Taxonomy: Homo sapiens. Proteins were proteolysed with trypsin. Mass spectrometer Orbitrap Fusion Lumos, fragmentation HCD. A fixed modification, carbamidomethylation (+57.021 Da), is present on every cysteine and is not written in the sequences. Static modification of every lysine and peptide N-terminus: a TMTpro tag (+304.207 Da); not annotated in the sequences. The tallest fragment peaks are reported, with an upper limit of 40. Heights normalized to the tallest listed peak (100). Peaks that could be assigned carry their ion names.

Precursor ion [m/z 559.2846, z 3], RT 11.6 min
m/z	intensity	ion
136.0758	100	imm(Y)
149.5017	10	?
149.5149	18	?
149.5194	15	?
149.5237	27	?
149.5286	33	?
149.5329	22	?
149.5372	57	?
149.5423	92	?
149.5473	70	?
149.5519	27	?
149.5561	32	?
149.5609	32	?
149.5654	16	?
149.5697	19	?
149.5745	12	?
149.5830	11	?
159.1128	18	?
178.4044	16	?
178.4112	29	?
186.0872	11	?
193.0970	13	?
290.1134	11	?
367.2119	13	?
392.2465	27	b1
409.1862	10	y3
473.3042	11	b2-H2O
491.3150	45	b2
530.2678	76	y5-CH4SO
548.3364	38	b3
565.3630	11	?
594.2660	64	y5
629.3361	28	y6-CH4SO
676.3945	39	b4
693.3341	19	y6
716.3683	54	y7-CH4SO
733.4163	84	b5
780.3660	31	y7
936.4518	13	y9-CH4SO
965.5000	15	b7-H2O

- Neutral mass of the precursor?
  1674.832 Da, i.e. (m/z − 1.00728) × 3.

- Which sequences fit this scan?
  * SVGQGYSVGQSM[Oxidation]R | near certain

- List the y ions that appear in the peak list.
  y3, y5, y6 and y7.

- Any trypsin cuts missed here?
  No missed cleavages.

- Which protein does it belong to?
  Activity-dependent neuroprotector homeobox protein (ADNP, Q9H2P0), residues 336 to 348.